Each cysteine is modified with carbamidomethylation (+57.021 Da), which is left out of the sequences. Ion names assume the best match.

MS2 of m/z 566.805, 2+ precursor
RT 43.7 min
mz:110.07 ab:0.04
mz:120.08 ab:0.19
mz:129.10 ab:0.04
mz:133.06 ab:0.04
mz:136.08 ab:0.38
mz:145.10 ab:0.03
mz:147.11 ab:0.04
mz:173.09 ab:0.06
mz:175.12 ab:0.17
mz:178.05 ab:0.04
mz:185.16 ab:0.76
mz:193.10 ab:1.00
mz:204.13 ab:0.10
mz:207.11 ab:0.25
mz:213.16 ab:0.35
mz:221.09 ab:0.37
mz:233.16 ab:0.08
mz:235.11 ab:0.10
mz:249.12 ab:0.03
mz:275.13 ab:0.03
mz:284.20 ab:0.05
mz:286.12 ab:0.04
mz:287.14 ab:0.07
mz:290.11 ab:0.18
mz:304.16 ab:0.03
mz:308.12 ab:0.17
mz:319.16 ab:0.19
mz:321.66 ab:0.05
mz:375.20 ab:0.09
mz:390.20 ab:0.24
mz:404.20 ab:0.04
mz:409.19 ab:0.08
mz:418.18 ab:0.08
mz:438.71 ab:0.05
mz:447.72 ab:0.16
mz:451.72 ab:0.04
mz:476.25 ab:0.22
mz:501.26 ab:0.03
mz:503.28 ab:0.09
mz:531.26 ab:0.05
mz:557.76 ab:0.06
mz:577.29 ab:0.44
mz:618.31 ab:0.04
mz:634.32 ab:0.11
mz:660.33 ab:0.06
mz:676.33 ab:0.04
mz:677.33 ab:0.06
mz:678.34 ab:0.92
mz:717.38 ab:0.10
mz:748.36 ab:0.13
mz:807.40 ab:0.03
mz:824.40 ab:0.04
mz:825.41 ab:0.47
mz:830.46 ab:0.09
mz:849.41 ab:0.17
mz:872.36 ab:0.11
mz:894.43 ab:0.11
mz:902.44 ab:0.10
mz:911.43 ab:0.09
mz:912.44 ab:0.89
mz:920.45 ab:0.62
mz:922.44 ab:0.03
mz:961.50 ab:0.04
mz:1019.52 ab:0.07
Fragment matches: y1 +K (147.11); y2 +G (204.13); y3 +N(+0.98) (319.16); y4 +A (390.20); y5 +I (503.28); y6 +M (634.32); y7 +N (748.36); y8 +T (849.41); y9 +A (920.45); y10 +V (1019.52); b2 +LV (213.16); b3 +A (284.20); y1-H2O (129.10); y9-H2O (902.44); y9-H2O^2+ (451.72); y10-H2O^2+ (501.26); b9-NH3 (912.44); a2 (185.16); internal ATN (287.14); internal ATNM (418.18)
Interpretation: LVATNMIAN(+0.98)GK, confident, 99%
Formula: C48H85N13O16S
Matched intensity: 38%
Source protein: WD repeat-containing protein 11 (Wdr11, Q8K1X1)
Order taken from the database: none

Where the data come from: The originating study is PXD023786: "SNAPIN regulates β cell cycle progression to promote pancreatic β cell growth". The sample analysed here came from Mus musculus. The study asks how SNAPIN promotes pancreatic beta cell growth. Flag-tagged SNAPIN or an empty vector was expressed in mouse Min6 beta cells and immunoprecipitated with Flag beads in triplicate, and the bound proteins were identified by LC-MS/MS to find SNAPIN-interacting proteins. Conditions of this sample: strain: Min6; material: pancreatic beta cell line cells; treatment: anti-Flag pull-down; extract: Flag immunoprecipitation eluate. The proteins underwent trypsin digestion. For these measurements the instrument was Orbitrap Fusion Lumos and fragmentation was done by HCD.